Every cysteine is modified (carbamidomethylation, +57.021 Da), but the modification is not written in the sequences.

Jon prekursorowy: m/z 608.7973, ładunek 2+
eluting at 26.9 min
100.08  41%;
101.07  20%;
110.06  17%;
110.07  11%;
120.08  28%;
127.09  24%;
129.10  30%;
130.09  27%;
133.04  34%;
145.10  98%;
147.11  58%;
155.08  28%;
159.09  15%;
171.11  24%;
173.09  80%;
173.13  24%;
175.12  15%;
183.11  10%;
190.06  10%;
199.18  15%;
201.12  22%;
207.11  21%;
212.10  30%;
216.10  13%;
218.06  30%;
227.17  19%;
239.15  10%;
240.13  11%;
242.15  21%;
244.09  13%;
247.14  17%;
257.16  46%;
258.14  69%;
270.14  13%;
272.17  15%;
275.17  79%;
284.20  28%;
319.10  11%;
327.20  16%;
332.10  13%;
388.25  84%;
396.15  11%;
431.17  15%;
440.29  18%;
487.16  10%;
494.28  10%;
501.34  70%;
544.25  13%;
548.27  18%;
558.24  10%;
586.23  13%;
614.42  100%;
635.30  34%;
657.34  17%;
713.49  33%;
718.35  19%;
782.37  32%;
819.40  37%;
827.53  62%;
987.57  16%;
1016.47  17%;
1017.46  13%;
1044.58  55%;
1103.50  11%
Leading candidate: LSSFFSGTQDK (prob. 65%) or LSSFFSGTDQK (prob. 35%)
These differ by one swap of neighbours.
Precursor neutral mass: 1215.580 Da
Interpreted peaks under the best match: [(101.07, "imm(Q)"), (120.08, "imm(F)"), (129.10, "y1-H2O"), (130.09, "y1-NH3"), (147.11, "y1"), (173.13, "a2"), (183.11, "b2-H2O"), (201.12, "b2"), (270.14, "b3-H2O"), (548.27, "y5"), (635.30, "y6"), (782.37, "y7"), (1016.47, "y9"), (1103.50, "y10")]

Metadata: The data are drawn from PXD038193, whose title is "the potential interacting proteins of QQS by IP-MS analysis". The sample was sourced from Arabidopsis thaliana. Sample conditions: material: anthers; time: flower stage 12-15; genotype: QQS overexpression (35S:QQS-GFP); extract: anti-GFP immunoprecipitation. The proteins were cleaved with trypsin. Run on LTQ, fragmented with HCD.